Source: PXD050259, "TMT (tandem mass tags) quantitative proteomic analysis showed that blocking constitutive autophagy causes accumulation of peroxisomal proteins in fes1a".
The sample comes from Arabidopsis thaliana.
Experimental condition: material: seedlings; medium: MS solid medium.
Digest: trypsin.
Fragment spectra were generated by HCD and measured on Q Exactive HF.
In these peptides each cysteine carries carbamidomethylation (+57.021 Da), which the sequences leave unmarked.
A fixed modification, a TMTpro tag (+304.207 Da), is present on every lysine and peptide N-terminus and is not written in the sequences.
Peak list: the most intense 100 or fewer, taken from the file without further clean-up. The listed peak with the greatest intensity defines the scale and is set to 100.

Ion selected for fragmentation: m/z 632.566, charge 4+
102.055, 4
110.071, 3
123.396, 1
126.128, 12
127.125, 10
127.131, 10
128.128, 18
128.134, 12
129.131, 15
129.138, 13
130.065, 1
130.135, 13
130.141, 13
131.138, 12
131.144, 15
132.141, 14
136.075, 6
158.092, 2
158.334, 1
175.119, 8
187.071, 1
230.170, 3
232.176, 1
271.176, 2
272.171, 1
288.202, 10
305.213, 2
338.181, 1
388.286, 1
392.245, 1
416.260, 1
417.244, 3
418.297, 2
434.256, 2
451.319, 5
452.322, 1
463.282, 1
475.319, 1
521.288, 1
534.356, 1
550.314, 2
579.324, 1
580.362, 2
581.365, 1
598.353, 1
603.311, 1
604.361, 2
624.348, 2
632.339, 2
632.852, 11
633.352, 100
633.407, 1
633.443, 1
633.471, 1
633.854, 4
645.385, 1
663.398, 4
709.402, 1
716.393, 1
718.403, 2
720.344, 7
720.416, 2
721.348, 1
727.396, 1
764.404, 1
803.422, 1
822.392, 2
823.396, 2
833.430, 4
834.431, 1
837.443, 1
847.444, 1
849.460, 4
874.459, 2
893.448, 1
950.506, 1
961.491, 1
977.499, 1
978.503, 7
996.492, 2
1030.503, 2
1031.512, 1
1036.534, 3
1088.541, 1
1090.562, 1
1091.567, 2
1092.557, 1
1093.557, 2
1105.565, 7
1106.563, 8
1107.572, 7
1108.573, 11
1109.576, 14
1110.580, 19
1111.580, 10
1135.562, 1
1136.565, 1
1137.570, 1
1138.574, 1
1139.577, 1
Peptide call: IGENEPSEHSIHENAYGLAR (0.98)
Modified residues: only the fixed ones; Chemical formula: C102[13C]7H168N30[15N]2O37; Share of listed intensity explained: 39%; Bond coverage: 11 of 19; Precursor neutral mass: 2526.235 Da; Residues the ladder does not order: P6-I11, N14-A15, G17-A19
Peak assignments: {"102.055": "immonium E", "110.071": "immonium H", "126.128": "tag reporter", "127.125": "tag reporter", "127.131": "tag reporter", "128.128": "tag reporter", "128.134": "tag reporter", "129.131": "tag reporter", "129.138": "tag reporter", "130.135": "tag reporter", "130.141": "tag reporter", "131.138": "tag reporter", "131.144": "tag reporter", "132.141": "tag reporter", "136.075": "immonium Y", "158.092": "y1-NH3", "175.119": "y1", "305.213": "intact tag", "416.260": "y4", "418.297": "b1", "475.319": "b2", "579.324": "y5", "604.361": "b3", "718.403": "b4", "764.404": "y7", "847.444": "b5", "893.448": "y8", "1030.503": "y9", "1031.512": "y9 13C"}